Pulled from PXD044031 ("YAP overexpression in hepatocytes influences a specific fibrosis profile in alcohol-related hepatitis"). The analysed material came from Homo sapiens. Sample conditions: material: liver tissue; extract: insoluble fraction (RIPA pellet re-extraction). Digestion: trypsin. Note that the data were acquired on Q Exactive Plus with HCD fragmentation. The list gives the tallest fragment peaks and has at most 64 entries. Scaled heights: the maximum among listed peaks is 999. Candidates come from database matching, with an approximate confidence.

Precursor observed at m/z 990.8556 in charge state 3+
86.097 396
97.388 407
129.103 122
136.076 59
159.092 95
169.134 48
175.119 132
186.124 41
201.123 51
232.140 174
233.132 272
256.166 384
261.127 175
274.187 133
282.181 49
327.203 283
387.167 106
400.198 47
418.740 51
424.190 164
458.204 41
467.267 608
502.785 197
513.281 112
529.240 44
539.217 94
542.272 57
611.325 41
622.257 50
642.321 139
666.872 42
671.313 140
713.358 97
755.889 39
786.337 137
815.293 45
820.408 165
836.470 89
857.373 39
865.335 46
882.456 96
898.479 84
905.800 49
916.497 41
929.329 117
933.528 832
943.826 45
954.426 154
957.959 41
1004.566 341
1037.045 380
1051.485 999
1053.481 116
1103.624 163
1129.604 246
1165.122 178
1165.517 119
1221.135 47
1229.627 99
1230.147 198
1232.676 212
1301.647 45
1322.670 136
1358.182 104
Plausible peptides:
1. AAIAWEAGKPLC(+57.02)IEEVEVAPPKAHEVR - 0.99
Calculated monoisotopic mass: 2969.5433 Da; Precursor error: +0.6 ppm; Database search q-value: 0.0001; From protein: All-trans-retinol dehydrogenase [NAD(+)] ADH4 (ADH4, P08319); Neutral mass: 2969.545 Da
Peaks accounted for:
86.097 396 imm. L/I
97.388 407 ?
129.103 122 ?
136.076 59 ?
159.092 95 imm. W
169.134 48 ?
175.119 132 y1+
186.124 41 internal GK
201.123 51 ?
232.140 174 ?
233.132 272 ?
256.166 384 b3+
261.127 175 ?
274.187 133 y2+
282.181 49 ?
327.203 283 b4+
387.167 106 internal AWE
400.198 47 ?
418.740 51 y7++
424.190 164 ?
458.204 41 internal AWEA
467.267 608 y8++
502.785 197 y9++
513.281 112 b5+
529.240 44 ?
539.217 94 ?
542.272 57 ?
611.325 41 y5+
622.257 50 ?
642.321 139 b6+
666.872 42 ?
671.313 140 ?
713.358 97 b7+
755.889 39 b14++
786.337 137 ?
815.293 45 ?
820.408 165 b15++
836.470 89 y7+
857.373 39 ?
865.335 46 ?
882.456 96 ?
898.479 84 b9+
905.800 49 y24+++
916.497 41 y8-NH3+
929.329 117 ?
933.528 832 y8+
943.826 45 ?
954.426 154 ?
957.959 41 ?
1004.566 341 y9+
1037.045 380 y18++
1051.485 999 ?
1053.481 116 ?
1103.624 163 y10+
1129.604 246 y20++
1165.122 178 y21++
1165.517 119 ?
1221.135 47 y22-NH3++
1229.627 99 y22++
1230.147 198 ?
1232.676 212 y11+
1301.647 45 ?
1322.670 136 y23++
1358.182 104 y24++